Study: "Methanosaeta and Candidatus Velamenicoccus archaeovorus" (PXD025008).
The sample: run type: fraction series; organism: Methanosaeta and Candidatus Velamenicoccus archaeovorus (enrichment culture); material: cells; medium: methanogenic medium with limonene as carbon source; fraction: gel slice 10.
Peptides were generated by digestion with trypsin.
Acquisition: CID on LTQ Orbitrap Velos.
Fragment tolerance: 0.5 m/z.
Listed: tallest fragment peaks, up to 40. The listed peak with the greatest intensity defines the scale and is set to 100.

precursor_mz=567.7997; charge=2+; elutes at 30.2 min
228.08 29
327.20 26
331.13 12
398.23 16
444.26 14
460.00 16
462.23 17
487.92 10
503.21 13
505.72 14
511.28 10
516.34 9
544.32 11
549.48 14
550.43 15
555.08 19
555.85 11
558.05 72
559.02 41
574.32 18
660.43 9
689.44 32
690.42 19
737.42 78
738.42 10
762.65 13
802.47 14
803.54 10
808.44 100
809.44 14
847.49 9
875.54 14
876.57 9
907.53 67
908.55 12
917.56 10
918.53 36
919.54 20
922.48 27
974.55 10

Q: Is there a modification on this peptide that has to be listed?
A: Negative.

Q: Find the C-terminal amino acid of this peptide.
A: That is arginine (R).

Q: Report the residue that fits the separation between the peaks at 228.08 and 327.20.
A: The gap equals 99.12 and corresponds to valine (V), which has a residue mass of 99.07.

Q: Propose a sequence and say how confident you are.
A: INVAYNAVDR [very high, 99%]

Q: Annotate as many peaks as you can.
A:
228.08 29 b2
327.20 26 b3
331.13 12 unknown
398.23 16 b4
444.26 14 unknown
460.00 16 unknown
462.23 17 unknown
487.92 10 unknown
503.21 13 unknown
505.72 14 unknown
511.28 10 y9^2
516.34 9 unknown
544.32 11 b5-NH3
549.48 14 unknown
550.43 15 unknown
555.08 19 unknown
555.85 11 unknown
558.05 72 unknown
559.02 41 unknown
574.32 18 y5
660.43 9 unknown
689.44 32 unknown
690.42 19 unknown
737.42 78 y6
738.42 10 y6 iso1
762.65 13 unknown
802.47 14 unknown
803.54 10 unknown
808.44 100 y7
809.44 14 y7 iso1
847.49 9 unknown
875.54 14 unknown
876.57 9 unknown
907.53 67 y8
908.55 12 y8 iso1
917.56 10 unknown
918.53 36 unknown
919.54 20 unknown
922.48 27 unknown
974.55 10 unknown

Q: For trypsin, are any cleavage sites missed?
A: There are none.